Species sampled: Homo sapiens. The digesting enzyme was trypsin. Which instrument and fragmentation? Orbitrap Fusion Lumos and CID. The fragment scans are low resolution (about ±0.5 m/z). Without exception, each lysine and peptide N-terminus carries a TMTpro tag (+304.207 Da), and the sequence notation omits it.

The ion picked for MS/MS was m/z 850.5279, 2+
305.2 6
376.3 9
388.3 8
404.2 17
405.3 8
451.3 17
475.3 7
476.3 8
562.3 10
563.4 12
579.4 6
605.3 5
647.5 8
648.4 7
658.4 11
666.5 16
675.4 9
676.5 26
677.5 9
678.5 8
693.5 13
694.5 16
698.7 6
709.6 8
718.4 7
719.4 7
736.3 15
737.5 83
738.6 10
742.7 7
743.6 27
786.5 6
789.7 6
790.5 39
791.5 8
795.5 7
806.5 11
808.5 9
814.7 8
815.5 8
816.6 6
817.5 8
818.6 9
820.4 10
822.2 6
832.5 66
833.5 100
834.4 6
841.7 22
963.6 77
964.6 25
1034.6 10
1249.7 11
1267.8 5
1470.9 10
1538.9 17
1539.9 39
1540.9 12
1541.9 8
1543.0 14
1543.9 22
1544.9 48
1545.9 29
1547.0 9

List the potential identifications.
KPAESQK (99%)

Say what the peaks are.
451.3 y1; 562.3 y2-NH3; 579.4 y2; 666.5 y3; 709.6 a1; 737.5 b1; 738.6 b1 isotope; 795.5 y4; 806.5 a2; 817.5 b2-NH3; 841.7 precursor-H2O^2; 963.6 y6; 964.6 y6 isotope; 1034.6 b4; 1249.7 b6

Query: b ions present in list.
b1, b4 and b6.

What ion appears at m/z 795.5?
The m/z 795.5 peak is y4, meaning the last 4 residues (ESQK), charge 1+.